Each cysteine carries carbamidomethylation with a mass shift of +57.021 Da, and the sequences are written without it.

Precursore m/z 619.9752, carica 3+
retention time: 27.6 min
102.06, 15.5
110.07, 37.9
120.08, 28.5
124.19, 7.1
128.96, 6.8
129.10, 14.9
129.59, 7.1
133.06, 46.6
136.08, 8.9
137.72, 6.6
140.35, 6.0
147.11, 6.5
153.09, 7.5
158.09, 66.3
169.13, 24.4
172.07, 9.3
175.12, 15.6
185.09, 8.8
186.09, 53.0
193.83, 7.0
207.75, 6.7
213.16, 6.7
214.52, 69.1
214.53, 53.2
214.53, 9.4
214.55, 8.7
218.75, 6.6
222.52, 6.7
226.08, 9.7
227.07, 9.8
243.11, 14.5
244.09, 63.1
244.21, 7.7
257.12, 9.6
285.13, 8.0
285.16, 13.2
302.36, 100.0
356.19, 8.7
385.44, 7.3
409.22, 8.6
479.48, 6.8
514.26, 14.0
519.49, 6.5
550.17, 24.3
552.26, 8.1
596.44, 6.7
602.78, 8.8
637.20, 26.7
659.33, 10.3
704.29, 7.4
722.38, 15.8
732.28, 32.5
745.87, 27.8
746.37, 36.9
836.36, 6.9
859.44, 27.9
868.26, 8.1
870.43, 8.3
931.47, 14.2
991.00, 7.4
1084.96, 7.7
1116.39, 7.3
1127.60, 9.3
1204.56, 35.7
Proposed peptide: NAAGNIITDEHAEIAYR
Confidence in the match: 65%
Close rivals: NAAGNLITDEHAEIAYR - 35%
The I/L forms fit the peaks equally well.
Identified fragments under the best match: y1 (175.12), y3 (409.22), y6 (722.38), y7 (859.44), y9²⁺ (552.26), y10 (1204.56), y10²⁺ (602.78), y11²⁺ (659.33), b2 (186.09), b3 (257.12), b9 (870.43), a2 (158.09), internal-AGN (243.11), internal-GNI (285.16), internal-AGNI (356.19), imm E (102.06), imm H (110.07), imm Y (136.08)

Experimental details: The sample material stems from Legionella pneumophila. The proteins had been digested by trypsin. Instrument: Q Exactive (fragmentation by HCD).